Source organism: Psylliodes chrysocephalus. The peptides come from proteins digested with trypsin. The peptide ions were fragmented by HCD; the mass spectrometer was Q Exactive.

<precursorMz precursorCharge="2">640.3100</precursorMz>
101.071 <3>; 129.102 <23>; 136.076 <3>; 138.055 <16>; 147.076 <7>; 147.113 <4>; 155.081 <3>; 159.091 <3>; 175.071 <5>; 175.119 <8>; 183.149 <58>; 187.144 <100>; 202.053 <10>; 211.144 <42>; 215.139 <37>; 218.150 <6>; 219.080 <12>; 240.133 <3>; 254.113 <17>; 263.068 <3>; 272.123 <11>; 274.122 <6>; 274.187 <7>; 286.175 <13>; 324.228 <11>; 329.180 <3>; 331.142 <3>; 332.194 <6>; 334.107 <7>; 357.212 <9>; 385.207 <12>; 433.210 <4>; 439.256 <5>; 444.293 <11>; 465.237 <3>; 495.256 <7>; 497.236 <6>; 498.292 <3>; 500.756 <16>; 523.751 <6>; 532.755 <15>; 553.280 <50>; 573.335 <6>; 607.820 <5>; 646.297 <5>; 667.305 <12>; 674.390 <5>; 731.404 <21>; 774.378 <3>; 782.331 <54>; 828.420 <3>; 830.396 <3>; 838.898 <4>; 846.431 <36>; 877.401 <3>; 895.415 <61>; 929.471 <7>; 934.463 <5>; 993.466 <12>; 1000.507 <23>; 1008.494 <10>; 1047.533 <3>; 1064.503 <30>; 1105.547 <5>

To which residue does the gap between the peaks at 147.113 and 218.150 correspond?
Gap 71.037: alanine (A), residue mass 71.037.

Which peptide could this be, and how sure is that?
{"SSPILN[Deamidated]GDYNAK": 0.99}

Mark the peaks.
- y1, 147.113
- y2, 218.150
- y3, 332.194
- y4, 495.256
- y6, 667.305
- y7, 782.331
- y8, 895.415
- y9, 1008.494
- y10, 1105.547
- y10++, 553.280
- b2, 175.071
- b3, 272.123
- b4, 385.207
- b5, 498.292
- y1-H2O, 129.102
- y8-H2O, 877.401
- b3-H2O, 254.113
- a2, 147.076
- a4, 357.212
- internal-PIL, 324.228
- internal-PILN[Deamidated], 439.256
- immonium Y, 136.076

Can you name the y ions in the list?
y1, y2, y3, y4, y6, y7, y8, y9 and y10.

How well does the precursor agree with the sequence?
Error in ppm: -2.9 (calculated m/z 640.3119).

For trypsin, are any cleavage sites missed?
Count: 0.